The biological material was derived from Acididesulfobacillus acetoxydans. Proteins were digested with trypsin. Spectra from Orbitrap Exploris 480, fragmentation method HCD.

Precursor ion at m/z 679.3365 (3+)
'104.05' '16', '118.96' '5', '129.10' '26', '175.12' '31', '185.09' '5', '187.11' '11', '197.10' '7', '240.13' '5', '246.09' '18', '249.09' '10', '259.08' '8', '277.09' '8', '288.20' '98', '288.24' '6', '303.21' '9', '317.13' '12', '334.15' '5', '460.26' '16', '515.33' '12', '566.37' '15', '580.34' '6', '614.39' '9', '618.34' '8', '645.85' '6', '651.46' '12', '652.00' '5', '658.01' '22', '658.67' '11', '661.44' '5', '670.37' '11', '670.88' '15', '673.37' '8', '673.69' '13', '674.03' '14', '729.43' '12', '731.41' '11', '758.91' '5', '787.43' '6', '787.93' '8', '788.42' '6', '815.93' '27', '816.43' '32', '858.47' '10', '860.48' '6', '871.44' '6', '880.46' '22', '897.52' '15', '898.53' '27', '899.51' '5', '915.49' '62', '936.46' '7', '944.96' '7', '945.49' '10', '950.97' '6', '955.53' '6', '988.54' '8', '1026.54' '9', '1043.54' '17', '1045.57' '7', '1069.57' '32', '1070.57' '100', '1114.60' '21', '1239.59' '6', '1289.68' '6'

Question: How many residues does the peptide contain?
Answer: Its length is 18 residues.

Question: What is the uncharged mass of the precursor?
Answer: Evaluating 3 × (m/z − 1.00728) gives 2034.988 Da.

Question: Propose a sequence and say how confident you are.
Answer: M[+15.9949]EEGGGGLATEKEIWEKR
Confidence: 99%

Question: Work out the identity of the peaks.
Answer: 175.12 y_1 | 303.21 y_2 | 618.34 y_4 | 731.41 y_5 | 860.48 y_6 | 988.54 y_7 | 1289.68 y_10 | 758.91 y_13++ | 787.43 y_14++ | 815.93 y_15++ | 880.46 y_16++ | 944.96 y_17++ | 277.09 b_2 | 871.44 y_16-H2O++ | 936.46 y_17-NH3++ | 259.08 b_2-H2O | 249.09 a_2 | 104.05 imm. M | 787.93 y_14++ isotope | 816.43 y_15++ isotope

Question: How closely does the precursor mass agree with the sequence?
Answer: Calculated m/z 679.3300 implies an error of +9.6 ppm.

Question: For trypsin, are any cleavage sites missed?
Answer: Missed after K12 and K17; count 2.